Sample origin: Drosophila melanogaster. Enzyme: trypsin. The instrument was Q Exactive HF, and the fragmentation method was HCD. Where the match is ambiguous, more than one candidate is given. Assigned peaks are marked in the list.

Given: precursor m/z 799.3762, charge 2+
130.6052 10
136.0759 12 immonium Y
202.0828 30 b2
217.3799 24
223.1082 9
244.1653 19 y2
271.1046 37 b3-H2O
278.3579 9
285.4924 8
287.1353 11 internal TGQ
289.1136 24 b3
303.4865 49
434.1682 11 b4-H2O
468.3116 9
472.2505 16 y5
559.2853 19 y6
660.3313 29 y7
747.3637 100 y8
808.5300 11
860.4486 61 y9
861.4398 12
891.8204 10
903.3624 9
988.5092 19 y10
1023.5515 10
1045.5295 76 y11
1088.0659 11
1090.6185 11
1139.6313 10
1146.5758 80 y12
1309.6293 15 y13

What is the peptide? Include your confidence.
SNSYTGQISTSGGNPK (confidence 0.99)

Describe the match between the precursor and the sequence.
Theoretical m/z = 799.3763, thus error = -0.1 ppm.

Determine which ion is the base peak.
That's y8 at m/z 747.3637, in other words the last 8 residues (STSGGNPK), charge 1+.

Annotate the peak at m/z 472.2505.
It is y5 at m/z 472.2505: the last 5 residues (GGNPK), charge 1+.

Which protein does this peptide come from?
Ethanolamine kinase (eas, P54352), residues 7 to 22.